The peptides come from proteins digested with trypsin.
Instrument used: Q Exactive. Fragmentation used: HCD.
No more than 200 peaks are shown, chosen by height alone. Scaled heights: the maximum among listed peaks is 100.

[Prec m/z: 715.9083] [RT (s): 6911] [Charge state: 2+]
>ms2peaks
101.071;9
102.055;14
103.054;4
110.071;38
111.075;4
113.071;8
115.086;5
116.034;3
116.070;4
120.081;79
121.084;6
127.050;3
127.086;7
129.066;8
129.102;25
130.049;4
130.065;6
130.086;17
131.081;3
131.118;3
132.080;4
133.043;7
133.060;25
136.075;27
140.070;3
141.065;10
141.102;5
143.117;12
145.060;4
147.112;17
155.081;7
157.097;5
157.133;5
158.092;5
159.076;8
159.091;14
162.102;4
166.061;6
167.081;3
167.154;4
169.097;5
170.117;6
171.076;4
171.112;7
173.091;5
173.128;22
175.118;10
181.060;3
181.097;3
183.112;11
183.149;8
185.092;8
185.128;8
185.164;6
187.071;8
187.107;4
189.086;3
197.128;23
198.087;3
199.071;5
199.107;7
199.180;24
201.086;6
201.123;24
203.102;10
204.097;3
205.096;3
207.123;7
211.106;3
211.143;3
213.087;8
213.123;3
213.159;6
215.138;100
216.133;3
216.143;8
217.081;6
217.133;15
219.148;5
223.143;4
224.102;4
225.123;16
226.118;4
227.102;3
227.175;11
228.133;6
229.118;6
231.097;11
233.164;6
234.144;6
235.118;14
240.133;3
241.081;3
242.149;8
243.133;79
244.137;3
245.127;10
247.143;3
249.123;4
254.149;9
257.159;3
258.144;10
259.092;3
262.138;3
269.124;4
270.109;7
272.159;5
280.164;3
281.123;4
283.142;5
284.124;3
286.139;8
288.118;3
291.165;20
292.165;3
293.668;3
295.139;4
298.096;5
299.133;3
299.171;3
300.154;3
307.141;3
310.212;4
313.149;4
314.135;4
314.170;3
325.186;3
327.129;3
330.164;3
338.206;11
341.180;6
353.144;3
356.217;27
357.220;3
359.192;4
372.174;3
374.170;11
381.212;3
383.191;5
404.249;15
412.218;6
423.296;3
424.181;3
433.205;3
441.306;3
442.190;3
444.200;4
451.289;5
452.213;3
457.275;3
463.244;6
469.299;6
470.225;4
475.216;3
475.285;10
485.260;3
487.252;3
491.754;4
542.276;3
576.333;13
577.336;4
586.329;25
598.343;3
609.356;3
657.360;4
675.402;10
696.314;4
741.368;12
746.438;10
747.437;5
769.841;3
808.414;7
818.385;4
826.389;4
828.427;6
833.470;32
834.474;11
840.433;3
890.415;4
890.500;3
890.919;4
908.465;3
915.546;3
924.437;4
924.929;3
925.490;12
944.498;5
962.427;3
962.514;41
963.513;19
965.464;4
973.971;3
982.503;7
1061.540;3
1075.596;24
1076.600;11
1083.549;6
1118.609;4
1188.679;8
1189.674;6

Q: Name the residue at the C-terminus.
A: Lysine [K].

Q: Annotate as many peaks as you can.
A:
147.112  y1 +K
234.144  y2 +S
291.165  y3 +G
404.249  y4 +L
475.285  y5 +A
576.333  y6 +T
675.402  y7 +V
338.206  y7^2
746.438  y8 +A
833.470  y9 +S
962.514  y10 +E
1075.596  y11 +I
1188.679  y12 +L
243.133  b2 +EL
356.217  b3 +L
469.299  b4 +I
598.343  b5 +E
129.102  y1-H2O
130.086  y1-NH3
216.133  y2-H2O
457.275  y5-H2O
944.498  y10-H2O
586.329  y12-NH3^2
225.123  b2-H2O
451.289  b4-H2O
102.055  a1
215.138  a2
441.306  a4
240.133  internal SAV-H2O
242.149  internal ALG
254.149  internal AVT-H2O
258.144  internal SAV
270.109  internal ESA-H2O
272.159  internal AVT
288.118  internal ESA
330.164  internal IES
359.192  internal SAVT
216.143  a2 13C
244.137  b2 13C
357.220  b3 13C
577.336  y6 13C
747.437  y8 13C
834.474  y9 13C
963.513  y10 13C
1076.600  y11 13C
1189.674  y12 13C

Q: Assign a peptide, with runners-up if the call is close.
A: ELLIESAVTALGSK (prob. 99%)

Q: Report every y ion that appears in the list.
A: y1, y2, y3, y4, y5, y6, y7, y8, y9, y10, y11 and y12.

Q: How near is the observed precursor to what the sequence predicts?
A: Calculated m/z 715.9087 implies an error of -0.5 ppm.

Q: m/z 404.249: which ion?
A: The peak at m/z 404.249 is the ion y4, which here means the last 4 residues (LGSK), charge 1+.